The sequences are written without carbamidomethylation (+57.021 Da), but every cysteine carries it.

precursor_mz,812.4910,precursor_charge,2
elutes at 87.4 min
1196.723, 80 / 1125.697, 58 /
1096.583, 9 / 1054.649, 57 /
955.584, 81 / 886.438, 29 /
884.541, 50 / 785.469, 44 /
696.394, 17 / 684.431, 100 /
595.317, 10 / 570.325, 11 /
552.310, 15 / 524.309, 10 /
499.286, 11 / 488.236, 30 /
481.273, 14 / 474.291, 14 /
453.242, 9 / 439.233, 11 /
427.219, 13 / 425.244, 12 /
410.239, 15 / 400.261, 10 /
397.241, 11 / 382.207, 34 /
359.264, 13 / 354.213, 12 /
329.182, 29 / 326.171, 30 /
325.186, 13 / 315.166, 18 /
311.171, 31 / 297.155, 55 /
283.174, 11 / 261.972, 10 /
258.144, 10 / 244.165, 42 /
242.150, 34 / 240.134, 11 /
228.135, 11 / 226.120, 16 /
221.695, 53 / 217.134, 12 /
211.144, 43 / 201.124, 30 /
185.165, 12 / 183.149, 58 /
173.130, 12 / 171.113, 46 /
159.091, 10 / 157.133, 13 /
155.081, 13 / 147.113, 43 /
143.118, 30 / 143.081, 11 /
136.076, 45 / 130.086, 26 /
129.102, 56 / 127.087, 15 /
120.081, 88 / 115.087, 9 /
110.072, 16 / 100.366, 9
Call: VAGSIAAVAVTPLDVLK (near certain, 99%)
Explained intensity: 65%; Organism: Homo sapiens; Neutral mass: 1622.967 Da; Order not shown by the fragments: V1-A2, P12-L13, V15-L16
Ion assignments:
1196.723, 80 y12 / 1125.697, 58 y11 /
1096.583, 9 n/a / 1054.649, 57 y10 /
955.584, 81 y9 / 886.438, 29 n/a /
884.541, 50 y8 / 785.469, 44 y7 /
696.394, 17 n/a / 684.431, 100 y6 /
595.317, 10 n/a / 570.325, 11 b7 /
552.310, 15 b7-H2O / 524.309, 10 n/a /
499.286, 11 b6 / 488.236, 30 n/a /
481.273, 14 b6-H2O / 474.291, 14 y4 /
453.242, 9 n/a / 439.233, 11 n/a /
427.219, 13 TPLD internal / 425.244, 12 n/a /
410.239, 15 b5-H2O / 400.261, 10 n/a /
397.241, 11 n/a / 382.207, 34 n/a /
359.264, 13 y3 / 354.213, 12 n/a /
329.182, 29 AGSI internal / 326.171, 30 PLD internal /
325.186, 13 n/a / 315.166, 18 b4 /
311.171, 31 n/a / 297.155, 55 b4-H2O /
283.174, 11 n/a / 261.972, 10 n/a /
258.144, 10 GSI internal / 244.165, 42 n/a /
242.150, 34 AAV internal / 240.134, 11 GSI-H2O internal /
228.135, 11 b3 / 226.120, 16 n/a /
221.695, 53 n/a / 217.134, 12 n/a /
211.144, 43 PL internal / 201.124, 30 SI internal /
185.165, 12 n/a / 183.149, 58 PL-CO internal /
173.130, 12 SI-CO internal / 171.113, 46 b2 /
159.091, 10 n/a / 157.133, 13 n/a /
155.081, 13 n/a / 147.113, 43 y1 /
143.118, 30 a2 / 143.081, 11 AA internal /
136.076, 45 n/a / 130.086, 26 y1-NH3 /
129.102, 56 y1-H2O / 127.087, 15 n/a /
120.081, 88 n/a / 115.087, 9 AA-CO internal /
110.072, 16 n/a / 100.366, 9 n/a

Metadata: The biological material was derived from Homo sapiens. Experimental condition: material: liver tissue; method: LC-MS/MS, Q Exactive HF. Ion dissociation was performed by HCD.